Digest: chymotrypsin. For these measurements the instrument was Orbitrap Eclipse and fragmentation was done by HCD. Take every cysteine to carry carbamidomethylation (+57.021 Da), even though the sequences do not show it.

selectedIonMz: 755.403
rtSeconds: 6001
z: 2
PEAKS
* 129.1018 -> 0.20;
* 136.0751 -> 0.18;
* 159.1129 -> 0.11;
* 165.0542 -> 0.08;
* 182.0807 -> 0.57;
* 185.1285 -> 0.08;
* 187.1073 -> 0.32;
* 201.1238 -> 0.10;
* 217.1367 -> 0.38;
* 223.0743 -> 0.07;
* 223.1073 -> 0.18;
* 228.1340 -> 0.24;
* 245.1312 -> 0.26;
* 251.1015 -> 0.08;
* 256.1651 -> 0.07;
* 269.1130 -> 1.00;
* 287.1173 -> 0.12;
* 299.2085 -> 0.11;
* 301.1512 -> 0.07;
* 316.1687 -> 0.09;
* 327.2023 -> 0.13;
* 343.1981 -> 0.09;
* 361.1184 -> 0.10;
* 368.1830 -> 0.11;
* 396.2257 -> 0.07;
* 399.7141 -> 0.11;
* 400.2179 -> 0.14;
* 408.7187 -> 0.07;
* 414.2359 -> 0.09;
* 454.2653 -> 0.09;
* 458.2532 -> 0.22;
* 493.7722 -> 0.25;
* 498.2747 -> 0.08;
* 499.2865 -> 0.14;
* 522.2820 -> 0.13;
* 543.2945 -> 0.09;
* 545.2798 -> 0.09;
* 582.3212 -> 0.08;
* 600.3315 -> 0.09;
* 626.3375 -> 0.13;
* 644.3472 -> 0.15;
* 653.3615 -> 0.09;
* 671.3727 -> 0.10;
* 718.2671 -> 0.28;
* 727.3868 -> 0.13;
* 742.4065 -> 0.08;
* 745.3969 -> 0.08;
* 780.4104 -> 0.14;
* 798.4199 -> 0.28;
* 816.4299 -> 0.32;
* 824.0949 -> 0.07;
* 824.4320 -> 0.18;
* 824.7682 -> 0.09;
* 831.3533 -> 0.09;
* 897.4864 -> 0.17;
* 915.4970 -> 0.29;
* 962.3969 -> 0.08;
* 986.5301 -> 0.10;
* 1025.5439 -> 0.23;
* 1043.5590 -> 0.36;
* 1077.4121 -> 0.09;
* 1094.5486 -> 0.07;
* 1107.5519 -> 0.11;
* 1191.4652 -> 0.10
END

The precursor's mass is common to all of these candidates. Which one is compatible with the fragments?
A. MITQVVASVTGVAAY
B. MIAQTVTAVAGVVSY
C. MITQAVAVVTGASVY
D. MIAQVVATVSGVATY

Answer: B
Ion matches (b and y): 2 for A, 12 for B, 5 for C and 4 for D.

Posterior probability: 0.99
Assignments: {"y1": 182.0807, "y2": 269.1130, "y3": 368.1830, "b2": 245.1312, "b3": 316.1687, "b5": 545.2798, "b6": 644.3472, "b7": 745.3969, "b8": 816.4299, "b9": 915.4970, "b10": 986.5301, "b11": 1043.5590, "y2-18": 251.1015, "b6-18": 626.3375, "b7-18": 727.3868, "b8-18": 798.4199, "b9-18": 897.4864, "b11-18": 1025.5439, "a2": 217.1367, "int VS-28": 159.1129, "int IA": 185.1285, "int VS": 187.1073, "int TV": 201.1238, "int VAG": 228.1340, "int GVV": 256.1651, "int AQT": 301.1512, "int VAGV": 327.2023, "int TAVA": 343.1981, "int AQTV": 400.2179, "int IAQT": 414.2359, "immonium Y": 136.0751}